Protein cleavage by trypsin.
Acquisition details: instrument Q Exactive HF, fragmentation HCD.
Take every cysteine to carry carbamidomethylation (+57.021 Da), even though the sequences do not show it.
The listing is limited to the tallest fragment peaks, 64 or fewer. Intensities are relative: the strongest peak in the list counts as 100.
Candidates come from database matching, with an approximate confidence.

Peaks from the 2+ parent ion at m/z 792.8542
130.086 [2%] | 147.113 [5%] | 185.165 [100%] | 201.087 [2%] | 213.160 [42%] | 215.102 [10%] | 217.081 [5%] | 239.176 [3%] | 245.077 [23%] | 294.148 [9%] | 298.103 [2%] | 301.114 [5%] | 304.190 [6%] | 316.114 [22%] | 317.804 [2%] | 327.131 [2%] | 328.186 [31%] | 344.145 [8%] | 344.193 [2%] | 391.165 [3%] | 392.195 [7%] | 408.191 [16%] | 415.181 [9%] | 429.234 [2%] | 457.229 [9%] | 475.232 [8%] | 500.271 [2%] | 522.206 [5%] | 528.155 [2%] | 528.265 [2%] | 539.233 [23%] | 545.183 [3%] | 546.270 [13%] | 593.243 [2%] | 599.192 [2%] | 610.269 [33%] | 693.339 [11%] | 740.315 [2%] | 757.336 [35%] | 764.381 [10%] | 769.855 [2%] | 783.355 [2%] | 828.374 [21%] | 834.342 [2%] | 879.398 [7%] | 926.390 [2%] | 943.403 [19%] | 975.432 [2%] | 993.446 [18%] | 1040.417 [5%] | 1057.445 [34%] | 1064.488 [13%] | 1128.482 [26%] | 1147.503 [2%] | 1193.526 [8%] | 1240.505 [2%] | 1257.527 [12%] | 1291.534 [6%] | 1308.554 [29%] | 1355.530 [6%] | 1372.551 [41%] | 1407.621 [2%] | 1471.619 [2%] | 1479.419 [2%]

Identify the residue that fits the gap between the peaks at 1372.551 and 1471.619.
The gap equals 99.068 and corresponds to valine (V), which has a residue mass of 99.068.

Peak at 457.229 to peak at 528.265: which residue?
Difference 71.036, in line with alanine (A) (residue mass 71.037).

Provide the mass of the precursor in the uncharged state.
The value is 1583.694 Da, the product of (m/z − 1.00728) and 2.

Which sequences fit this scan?
* IVDEANDAFAMNM[Oxidation]K (0.99)

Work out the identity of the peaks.
ion	m/z
a2	185.165
b2	213.160
y12	1372.551
b7	757.336
y9	1057.445
y5	610.269
b3	328.186
y12-CH4SO	1308.554
y10	1128.482
DE internal	245.077
y4	539.233
DEA internal	316.114
b8	828.374
y8	943.403
y9-CH4SO	993.446
y3	408.191
y10-CH4SO	1064.488
y5-CH4SO	546.270
y11	1257.527
y6-CH4SO	693.339
y7-CH4SO	764.381
VD internal	215.102
VDEA internal	415.181
b4	457.229
y2	294.148
y11-CH4SO	1193.526
y4-CH4SO	475.232
VDE internal	344.145
y8-CH4SO	879.398
y12-NH3	1355.530
y9-NH3	1040.417
AND internal	301.114
DE-CO internal	217.081
y4-NH3	522.206
y1	147.113
y3-NH3	391.165
a4	429.234
y5-NH3	593.243
y13-CH4SO	1407.621
EA internal	201.087
b7-NH3	740.315
y1-NH3	130.086
y13	1471.619
b5	528.265
y3-CH4SO	344.193
DEA-H2O internal	298.103
y11-NH3	1240.505
a5	500.271

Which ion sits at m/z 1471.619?
What appears at m/z 1471.619 is y13, namely the last 13 residues (VDEANDAFAMNMK), charge 1+.

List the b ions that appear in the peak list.
b2, b3, b4, b5, b7 and b8.

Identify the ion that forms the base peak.
m/z 185.165 represents a2, namely the first 2 residues (IV), charge 1+, minus CO.

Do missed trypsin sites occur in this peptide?
No.